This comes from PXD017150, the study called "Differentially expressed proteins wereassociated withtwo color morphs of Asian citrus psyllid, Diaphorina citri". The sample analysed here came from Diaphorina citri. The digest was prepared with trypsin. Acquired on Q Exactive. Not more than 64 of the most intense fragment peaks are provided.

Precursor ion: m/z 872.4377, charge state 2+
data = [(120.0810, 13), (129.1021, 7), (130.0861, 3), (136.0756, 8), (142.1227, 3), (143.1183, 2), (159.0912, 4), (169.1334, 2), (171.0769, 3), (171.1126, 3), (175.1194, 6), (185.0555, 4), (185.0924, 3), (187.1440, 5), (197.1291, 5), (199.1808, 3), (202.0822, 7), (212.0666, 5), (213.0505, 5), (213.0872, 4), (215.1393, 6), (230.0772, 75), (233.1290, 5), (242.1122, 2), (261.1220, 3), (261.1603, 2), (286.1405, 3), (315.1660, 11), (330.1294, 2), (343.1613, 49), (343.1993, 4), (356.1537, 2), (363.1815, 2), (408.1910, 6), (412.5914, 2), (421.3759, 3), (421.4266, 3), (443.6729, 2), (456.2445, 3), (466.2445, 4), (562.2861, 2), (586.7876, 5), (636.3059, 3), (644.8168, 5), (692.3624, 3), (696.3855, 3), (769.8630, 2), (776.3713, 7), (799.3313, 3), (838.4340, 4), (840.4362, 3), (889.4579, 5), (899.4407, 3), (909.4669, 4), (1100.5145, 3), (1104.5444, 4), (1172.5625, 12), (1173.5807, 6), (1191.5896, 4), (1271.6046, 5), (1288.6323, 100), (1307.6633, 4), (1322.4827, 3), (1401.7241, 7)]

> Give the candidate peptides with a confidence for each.
DNLLPSNTIFYGYAR, 99%

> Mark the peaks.
120.08,Imm-F
136.08,Imm-Y
175.12,y1
185.09,internal PS
187.14,internal TI-CO
197.13,internal TI-H2O
202.08,a2
212.07,b2-H2O
213.05,b2-NH3
215.14,internal TI
230.08,b2
261.16,internal IF
315.17,a3
343.16,b3
456.24,b4
466.24,y4
636.31,y11-NH3 2+
644.82,y11 2+
692.36,y12-H2O 2+
776.37,y6
889.46,y7
1104.54,y9
1173.58,y10-H2O
1191.59,y10
1271.60,y11-NH3
1288.63,y11
1401.72,y12

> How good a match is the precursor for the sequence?
That is an error of -1.1 ppm, since the calculated m/z is 872.4387.

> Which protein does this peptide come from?
Glucose-6-phosphate 1-dehydrogenase (LOC103506864, A0A1S3CWZ0), residues 87 to 101.